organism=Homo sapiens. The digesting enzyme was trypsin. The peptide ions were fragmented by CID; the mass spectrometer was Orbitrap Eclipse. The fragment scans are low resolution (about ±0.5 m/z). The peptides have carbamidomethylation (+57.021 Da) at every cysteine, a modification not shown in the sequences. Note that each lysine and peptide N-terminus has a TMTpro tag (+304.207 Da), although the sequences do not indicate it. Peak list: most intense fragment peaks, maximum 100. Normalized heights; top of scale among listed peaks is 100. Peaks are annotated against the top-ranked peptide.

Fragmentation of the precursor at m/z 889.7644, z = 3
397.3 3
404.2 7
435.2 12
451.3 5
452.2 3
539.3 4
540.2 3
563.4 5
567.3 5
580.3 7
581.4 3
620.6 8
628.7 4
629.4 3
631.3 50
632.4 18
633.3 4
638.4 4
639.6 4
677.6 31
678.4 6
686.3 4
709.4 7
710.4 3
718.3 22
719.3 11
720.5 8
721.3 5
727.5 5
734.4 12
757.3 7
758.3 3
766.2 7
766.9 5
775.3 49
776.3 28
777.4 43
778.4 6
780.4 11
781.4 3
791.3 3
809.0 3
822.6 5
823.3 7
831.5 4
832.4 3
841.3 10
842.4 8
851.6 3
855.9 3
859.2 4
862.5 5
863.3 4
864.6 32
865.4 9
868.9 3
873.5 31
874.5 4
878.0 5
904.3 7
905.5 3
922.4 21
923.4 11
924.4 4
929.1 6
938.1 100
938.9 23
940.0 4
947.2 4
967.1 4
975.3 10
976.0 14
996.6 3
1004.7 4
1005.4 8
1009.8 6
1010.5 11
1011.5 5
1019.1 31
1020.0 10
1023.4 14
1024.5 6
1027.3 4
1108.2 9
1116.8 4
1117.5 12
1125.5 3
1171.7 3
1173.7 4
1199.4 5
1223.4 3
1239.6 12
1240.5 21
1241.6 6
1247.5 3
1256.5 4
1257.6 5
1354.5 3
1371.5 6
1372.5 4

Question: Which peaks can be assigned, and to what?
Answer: 435.2 is y(3); 631.3 is y(5); 718.3 is y(6); 775.3 is y(7); 922.4 is y(8); 1023.4 is y(9); 404.2 is b(1); 567.3 is b(2); 638.4 is b(3); 709.4 is b(4); 780.4 is b(5); 1010.5 is b(7); 1125.5 is b(8); 1256.5 is b(9); 686.3 is b(10)++; 873.5 is b(13)++; 975.3 is b(15)++; 1019.1 is b(16)++; 1117.5 is b(18)++; 1005.4 is y(9)-H2O; 864.6 is b(13)-H2O++; 938.1 is b(14)-H2O++; 1108.2 is b(18)-H2O++; 539.3 is a(2); 632.4 is y(5) M+1; 710.4 is b(4) M+1; 719.3 is y(6) M+1; 776.3 is y(7) M+1; 781.4 is b(5) M+1; 923.4 is y(8) M+1; 1011.5 is b(7) M+1; 1024.5 is y(9) M+1

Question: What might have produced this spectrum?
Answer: VYAAATEDMDCLTFGSPVLM[Oxidation]R (very high)